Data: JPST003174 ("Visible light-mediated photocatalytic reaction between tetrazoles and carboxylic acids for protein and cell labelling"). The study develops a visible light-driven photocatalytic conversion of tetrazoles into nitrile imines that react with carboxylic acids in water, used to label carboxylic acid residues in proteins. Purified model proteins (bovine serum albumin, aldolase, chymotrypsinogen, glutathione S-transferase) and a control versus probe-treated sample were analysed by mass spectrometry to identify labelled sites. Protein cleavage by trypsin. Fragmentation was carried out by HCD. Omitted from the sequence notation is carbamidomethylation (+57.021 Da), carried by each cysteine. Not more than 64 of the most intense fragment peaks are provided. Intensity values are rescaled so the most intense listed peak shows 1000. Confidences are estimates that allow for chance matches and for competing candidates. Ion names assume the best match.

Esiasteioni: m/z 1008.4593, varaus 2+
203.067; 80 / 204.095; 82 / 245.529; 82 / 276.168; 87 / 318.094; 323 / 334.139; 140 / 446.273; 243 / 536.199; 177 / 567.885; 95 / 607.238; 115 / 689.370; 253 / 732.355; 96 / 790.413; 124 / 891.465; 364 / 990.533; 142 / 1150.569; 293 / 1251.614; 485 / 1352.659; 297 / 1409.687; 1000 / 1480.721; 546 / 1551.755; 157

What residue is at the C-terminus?
Arginine, i.e. R.

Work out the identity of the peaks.
203.067 is b(2), 276.168 is y(2), 318.094 is b(3), 334.139 is internal-DFA, 446.273 is y(4), 536.199 is b(5), 607.238 is b(6), 689.370 is y(6), 732.355 is y(14)-NH3++, 790.413 is y(7), 891.465 is y(8), 990.533 is y(9), 1150.569 is y(10), 1251.614 is y(11), 1352.659 is y(12), 1409.687 is y(13), 1480.721 is y(14), 1551.755 is y(15)

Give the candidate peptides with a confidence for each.
1) SDDFAAGTTCVTTGWGLTR - firm

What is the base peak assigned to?
Identity of m/z 1409.687: y(13) - the last 13 residues (GTTCVTTGWGLTR), charge 1+.